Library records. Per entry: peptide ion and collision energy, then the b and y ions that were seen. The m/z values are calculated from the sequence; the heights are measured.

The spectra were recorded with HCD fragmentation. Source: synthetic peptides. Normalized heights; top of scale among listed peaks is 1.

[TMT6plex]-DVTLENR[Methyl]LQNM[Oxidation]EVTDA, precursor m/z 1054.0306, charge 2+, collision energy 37
205.082 ... 0.100 "y2"
306.130 ... 0.110 "y3"
345.197 ... 1.000 "b1"
444.266 ... 0.440 "b2"
545.313 ... 0.370 "b3"
592.845 ... 0.050 "b8^2"
656.875 ... 0.140 "b9^2"
658.397 ... 0.300 "b4"
713.896 ... 0.210 "b10^2"
787.440 ... 0.420 "b5"
851.935 ... 0.210 "b12^2"
901.483 ... 0.240 "b6"
951.993 ... 0.030 "b14^2"
1009.507 ... 0.120 "b15^2"
1071.600 ... 0.040 "b7"
1184.684 ... 0.030 "b8"
1312.742 ... 0.030 "b9"

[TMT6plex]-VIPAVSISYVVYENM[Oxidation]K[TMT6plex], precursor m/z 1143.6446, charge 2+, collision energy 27
329.239 ... 0.530 "b1"
376.276 ... 0.070 "y1"
442.323 ... 1.000 "b2"
523.311 ... 0.030 "y2"
539.375 ... 0.010 "b3"
610.413 ... 0.110 "b4"
637.354 ... 0.080 "y3"
709.481 ... 0.160 "b5"
766.397 ... 0.060 "y4"
796.513 ... 0.080 "b6"
909.597 ... 0.070 "b7"
922.987 ... 0.020 "y14^2"
929.460 ... 0.090 "y5"
979.529 ... 0.020 "y15^2"
996.629 ... 0.050 "b8"
1028.528 ... 0.080 "y6"
1127.597 ... 0.050 "y7"
1159.692 ... 0.040 "b9"
1258.761 ... 0.070 "b10"
1290.660 ... 0.030 "y8"
1357.829 ... 0.060 "b11"
1377.692 ... 0.080 "y9"
1490.776 ... 0.020 "y10"
1520.893 ... 0.020 "b12"
1577.808 ... 0.070 "y11"
1649.935 ... 0.020 "b13"
1676.877 ... 0.010 "y12"
1763.978 ... 0.020 "b14"
1844.967 ... 0.180 "y14"
1958.051 ... 0.020 "y15"

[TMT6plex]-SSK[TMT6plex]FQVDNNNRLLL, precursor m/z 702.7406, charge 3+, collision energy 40
132.102 ... 0.060 "y1"
245.186 ... 0.110 "y2"
317.202 ... 0.210 "b1"
381.250 ... 0.310 "b3^2"
404.234 ... 0.110 "b2"
454.784 ... 0.380 "b4^2"
514.371 ... 0.080 "y4"
518.813 ... 0.940 "b5^2"
568.347 ... 0.580 "b6^2"
625.861 ... 1.000 "b7^2"
628.414 ... 0.070 "y5"
682.882 ... 0.290 "b8^2"
739.904 ... 0.270 "b9^2"
742.457 ... 0.120 "y6"
796.925 ... 0.360 "b10^2"
856.500 ... 0.960 "y7"
895.510 ... 0.110 "y13^2"
971.527 ... 0.260 "y8"
1070.595 ... 0.180 "y9"
1198.654 ... 0.090 "y10"
1345.722 ... 0.120 "y11"

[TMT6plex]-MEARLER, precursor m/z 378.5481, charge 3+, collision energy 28
175.119 ... 0.300 "y1"
209.126 ... 0.020 "y3^2"
287.177 ... 0.010 "y4^2"
304.162 ... 0.100 "y2"
322.696 ... 1.000 "y5^2"
359.199 ... 0.170 "b4^2"
361.211 ... 0.180 "b1"
387.217 ... 0.040 "y6^2"
415.741 ... 0.020 "b5^2"
417.246 ... 0.210 "y3"
480.263 ... 0.120 "b6^2"
490.253 ... 0.600 "b2"
561.290 ... 0.060 "b3"

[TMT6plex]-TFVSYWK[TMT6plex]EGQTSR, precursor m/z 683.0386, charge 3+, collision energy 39
175.119 ... 1.000 "y1"
262.151 ... 0.222 "y2"
331.218 ... 0.944 "b1"
363.199 ... 0.167 "y3"
478.286 ... 0.833 "b2"
491.257 ... 0.056 "y4"
517.793 ... 0.111 "y7^2"
548.279 ... 0.833 "y5"
577.355 ... 0.556 "b3"
610.833 ... 0.222 "y8^2"
664.387 ... 0.667 "b4"
685.897 ... 0.444 "b7^2"
692.365 ... 0.222 "y9^2"
735.881 ... 0.333 "y10^2"
750.419 ... 0.333 "b8^2"
778.929 ... 0.167 "b9^2"
785.415 ... 0.222 "y11^2"
827.450 ... 0.278 "b5"
842.959 ... 0.222 "b10^2"
858.949 ... 0.333 "y12^2"
893.482 ... 0.056 "b11^2"
936.998 ... 0.333 "b12^2"
1013.529 ... 0.111 "b6"
1034.579 ... 0.111 "y7"
1220.658 ... 0.111 "y8"
1470.754 ... 0.111 "y10"

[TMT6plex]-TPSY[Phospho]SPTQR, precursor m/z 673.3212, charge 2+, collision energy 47
175.119 ... 1.000 "y1"
303.178 ... 0.250 "y2"
331.218 ... 0.740 "b1"
404.225 ... 0.050 "y3"
501.278 ... 0.340 "y4"
515.303 ... 0.270 "b3"
588.310 ... 0.150 "y5"
758.332 ... 0.090 "b4"
845.364 ... 0.090 "b5"
918.372 ... 0.100 "y7"
1015.424 ... 0.220 "y8"

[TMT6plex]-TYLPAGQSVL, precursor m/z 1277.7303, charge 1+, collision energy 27
331.218 ... 0.040 "b1"
494.281 ... 0.250 "b2"
607.365 ... 1.000 "b3"
671.372 ... 0.450 "y7"
704.418 ... 0.050 "b4"
775.455 ... 0.220 "b5"
784.456 ... 0.100 "y8"
832.477 ... 0.120 "b6"
947.520 ... 0.030 "y9"
960.535 ... 0.260 "b7"
1047.567 ... 0.250 "b8"
1146.636 ... 0.380 "b9"

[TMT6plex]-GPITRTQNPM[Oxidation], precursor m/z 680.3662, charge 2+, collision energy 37
166.053 ... 0.310 "y1"
263.106 ... 0.950 "y2"
287.192 ... 0.700 "b1"
377.149 ... 0.070 "y3"
377.742 ... 0.160 "b5^2"
384.244 ... 0.060 "b2"
428.266 ... 0.120 "b6^2"
492.295 ... 0.360 "b7^2"
497.328 ... 0.650 "b3"
549.317 ... 1.000 "b8^2"
597.843 ... 0.500 "b9^2"
598.376 ... 0.580 "b4"
855.525 ... 0.180 "b6"
863.404 ... 0.060 "y7"
983.584 ... 0.320 "b7"
1073.541 ... 0.110 "y9"
1097.626 ... 0.540 "b8"

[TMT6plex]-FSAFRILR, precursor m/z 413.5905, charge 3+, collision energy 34
175.119 ... 0.950 "y1"
201.147 ... 0.040 "y3^2"
279.198 ... 0.040 "y4^2"
288.203 ... 0.380 "y2"
352.732 ... 0.070 "y5^2"
377.239 ... 0.260 "b1"
388.250 ... 0.080 "y6^2"
401.287 ... 0.740 "y3"
419.742 ... 1.000 "b5^2"
431.767 ... 0.300 "y7^2"
464.271 ... 0.640 "b2"
476.284 ... 0.320 "b6^2"
532.826 ... 0.400 "b7^2"
535.308 ... 0.950 "b3"
682.376 ... 0.110 "b4"
862.526 ... 0.020 "y7"

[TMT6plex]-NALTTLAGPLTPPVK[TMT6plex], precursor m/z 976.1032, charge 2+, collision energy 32
344.213 ... 0.070 "b1"
376.276 ... 0.150 "y1"
415.250 ... 0.130 "b2"
475.344 ... 0.010 "y2"
528.334 ... 0.180 "b3"
572.397 ... 0.080 "y3"
629.382 ... 0.130 "b4"
669.450 ... 1.000 "y4"
730.430 ... 0.180 "b5"
770.497 ... 0.110 "y5"
843.514 ... 0.220 "b6"
914.551 ... 0.310 "b7"
971.572 ... 0.200 "b8"
980.634 ... 0.120 "y7"
1037.656 ... 0.180 "y8"
1108.693 ... 0.110 "y9"
1181.709 ... 0.060 "b10"
1221.777 ... 0.030 "y10"
1282.757 ... 0.150 "b11"
1322.824 ... 0.030 "y11"
1423.872 ... 0.030 "y12"
1536.956 ... 0.010 "y13"

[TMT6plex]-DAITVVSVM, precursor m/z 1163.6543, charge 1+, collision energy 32
345.197 ... 0.170 "b1"
416.234 ... 0.370 "b2"
529.318 ... 0.630 "b3"
630.366 ... 0.960 "b4"
729.434 ... 1.000 "b5"
828.503 ... 0.870 "b6"
915.535 ... 0.470 "b7"
1014.603 ... 0.090 "b8"